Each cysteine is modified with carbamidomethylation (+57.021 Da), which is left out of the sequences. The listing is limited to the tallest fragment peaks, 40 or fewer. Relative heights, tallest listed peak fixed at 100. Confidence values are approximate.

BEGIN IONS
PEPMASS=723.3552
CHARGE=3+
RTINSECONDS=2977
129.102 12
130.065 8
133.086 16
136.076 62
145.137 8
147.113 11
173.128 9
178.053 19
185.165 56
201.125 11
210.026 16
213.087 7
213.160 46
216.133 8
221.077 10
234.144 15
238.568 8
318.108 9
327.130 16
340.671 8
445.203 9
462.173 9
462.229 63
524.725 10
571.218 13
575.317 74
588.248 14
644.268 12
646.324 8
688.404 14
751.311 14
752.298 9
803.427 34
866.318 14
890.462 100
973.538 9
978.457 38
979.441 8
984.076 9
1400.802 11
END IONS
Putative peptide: IVPDNFNYDSISDIINNSK
Est. probability: 0.90
Modifications: none | Mass error: +0.2 ppm | Matched intensity: 71% | Bond coverage: 8 of 18 | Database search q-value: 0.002 | Organism: Dictyostelium discoideum | Measured neutral mass: 2167.044 Da | Order not fixed by the main ion series: I1-V2, P3-I11
Assignments: 147.11 is y1 +K | 234.14 is y2 +S | 462.23 is y4 +NN | 575.32 is y5 +I | 688.40 is y6 +I | 803.43 is y7 +D | 890.46 is y8 +S | 978.46 is y17(2+) | 213.16 is b2 +IV | 129.10 is y1-18 | 216.13 is y2-18 | 445.20 is y4-17 | 185.17 is a2 | 173.13 is int(SI-28) | 201.13 is int(SI) | 213.09 is int(PD) | 327.13 is int(PDN) | 136.08 is Imm-Y

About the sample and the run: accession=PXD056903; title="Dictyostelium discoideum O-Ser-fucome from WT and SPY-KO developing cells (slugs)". Organism: Dictyostelium discoideum. Sample conditions: strain: AX3; genotype: wild type; treatment: immunoprecipitation with anti-O-Ser-fucose antibody; extract: anti-FOS immunoprecipitate. Digestion of the proteins employed trypsin. These are HCD spectra acquired on Q Exactive Plus.